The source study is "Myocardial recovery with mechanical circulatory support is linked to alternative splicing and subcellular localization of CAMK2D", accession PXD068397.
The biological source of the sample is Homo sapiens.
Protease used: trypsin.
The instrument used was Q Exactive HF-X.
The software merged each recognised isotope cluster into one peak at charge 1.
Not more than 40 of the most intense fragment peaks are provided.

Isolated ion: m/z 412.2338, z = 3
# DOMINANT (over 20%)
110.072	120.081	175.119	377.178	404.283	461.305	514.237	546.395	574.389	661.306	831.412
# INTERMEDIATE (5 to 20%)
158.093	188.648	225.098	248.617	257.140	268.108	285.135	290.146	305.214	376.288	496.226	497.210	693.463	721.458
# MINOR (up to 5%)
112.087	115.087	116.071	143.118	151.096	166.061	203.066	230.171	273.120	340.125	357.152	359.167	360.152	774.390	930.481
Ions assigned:
175.119 y1 +R
290.146 y2 +D
377.178 y3 +S
514.237 y4 +H
661.306 y5 +F
774.390 y6 +L
831.412 y7 +G
404.283 b1 +[+304.2071]-V
461.305 b2 +G
574.389 b3 +L
721.458 b4 +F
158.093 y1-NH3
273.120 y2-NH3
359.167 y3-H2O
360.152 y3-NH3
496.226 y4-H2O
497.210 y4-NH3
248.617 y4-H2O 2+
376.288 a1
546.395 a3
693.463 a4
203.066 int(SD)
225.098 int(HS)
257.140 int(FH-CO)
285.135 int(FH)
340.125 int(HSD)
110.072 Imm-H
112.087 Imm-R-NH3
120.081 Imm-F
305.214 intact tag
Likeliest peptide: [+304.2071]-VGLFHSDR (0.99)
Modifications: a TMTpro tag on the N-terminus
Chemical formula: C49[13C]7H88N14[15N]2O15
Matched intensity: 95%
Bonds covered: 7 of 7
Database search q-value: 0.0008
From protein: Polyhomeotic-like protein 2 (PHC2, Q8IXK0)
Location: 677-684
Organism: Homo sapiens
Order not shown by the fragments: none